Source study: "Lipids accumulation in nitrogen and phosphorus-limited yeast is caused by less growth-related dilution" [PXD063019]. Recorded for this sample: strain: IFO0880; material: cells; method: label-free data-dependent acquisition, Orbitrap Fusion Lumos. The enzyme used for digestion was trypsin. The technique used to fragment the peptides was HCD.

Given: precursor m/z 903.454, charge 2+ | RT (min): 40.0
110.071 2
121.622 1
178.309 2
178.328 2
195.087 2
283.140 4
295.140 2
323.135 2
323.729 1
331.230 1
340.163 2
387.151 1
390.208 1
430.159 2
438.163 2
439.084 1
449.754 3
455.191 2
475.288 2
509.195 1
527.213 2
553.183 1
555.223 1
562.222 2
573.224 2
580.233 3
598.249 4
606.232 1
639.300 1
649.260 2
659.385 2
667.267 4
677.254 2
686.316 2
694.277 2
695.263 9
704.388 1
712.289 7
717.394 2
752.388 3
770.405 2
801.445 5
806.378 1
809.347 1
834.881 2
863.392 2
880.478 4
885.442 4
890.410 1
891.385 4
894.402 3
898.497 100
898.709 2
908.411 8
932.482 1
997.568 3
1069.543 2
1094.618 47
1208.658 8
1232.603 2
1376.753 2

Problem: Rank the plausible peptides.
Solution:
- AADDGPANPVPPTQGGTLK | 99%

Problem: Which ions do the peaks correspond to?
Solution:
mz,ion
475.288,y_5
704.388,y_7
801.445,y_8
898.497,y_9
449.754,y_9²⁺
997.568,y_10
1094.618,y_11
1208.658,y_12
1376.753,y_14
717.394,y_15²⁺
430.159,b_5
527.213,b_6
598.249,b_7
712.289,b_8
809.347,b_9
908.411,b_10
880.478,y_9-H2O
509.195,b_6-H2O
580.233,b_7-H2O
694.277,b_8-H2O
695.263,b_8-NH3
890.410,b_10-H2O
891.385,b_10-NH3
283.140,int(PAN)
340.163,int(GPAN)

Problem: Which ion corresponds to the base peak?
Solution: Peak at m/z 898.497, assigned y_9: the last 9 residues (PPTQGGTLK), charge 1+.

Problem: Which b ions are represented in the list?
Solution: b5, b6, b7, b8, b9 and b10.